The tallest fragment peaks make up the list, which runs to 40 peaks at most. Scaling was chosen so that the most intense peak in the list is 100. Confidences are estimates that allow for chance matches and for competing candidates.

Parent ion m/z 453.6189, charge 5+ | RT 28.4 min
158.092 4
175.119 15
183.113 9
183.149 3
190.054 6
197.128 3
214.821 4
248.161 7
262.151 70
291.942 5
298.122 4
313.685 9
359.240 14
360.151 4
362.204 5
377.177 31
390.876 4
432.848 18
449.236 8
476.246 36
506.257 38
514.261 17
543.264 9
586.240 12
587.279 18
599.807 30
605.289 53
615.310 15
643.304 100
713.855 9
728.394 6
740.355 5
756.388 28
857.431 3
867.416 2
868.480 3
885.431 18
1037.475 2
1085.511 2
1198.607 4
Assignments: 248.161 y2, 362.204 y3, 449.236 y4, 506.257 y5, 543.264 b9++, 1198.607 b10, 599.807 b10++, 713.855 b12++, 360.151 GSNT internal, 740.355 PDREEI internal
Best match: SDKKPDREEIPMSNMGSNTK, probability 0.90
Calculated monoisotopic mass: 2263.0573 Da | Error: +0.4 ppm | Explained intensity: 19% | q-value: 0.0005 | Protein match: Catenin delta-1 (Ctnnd1, P30999) | Position in protein: 879-898 | Neutral mass: 2263.058 Da

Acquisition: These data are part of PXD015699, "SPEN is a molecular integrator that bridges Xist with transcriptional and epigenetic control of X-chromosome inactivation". The sample analysed here came from Mus musculus. The sample: material: nuclear extract; extract: GFP-trap immunoprecipitate. The digest was prepared with trypsin. Fragmentation by HCD; spectra measured on Q Exactive HF-X.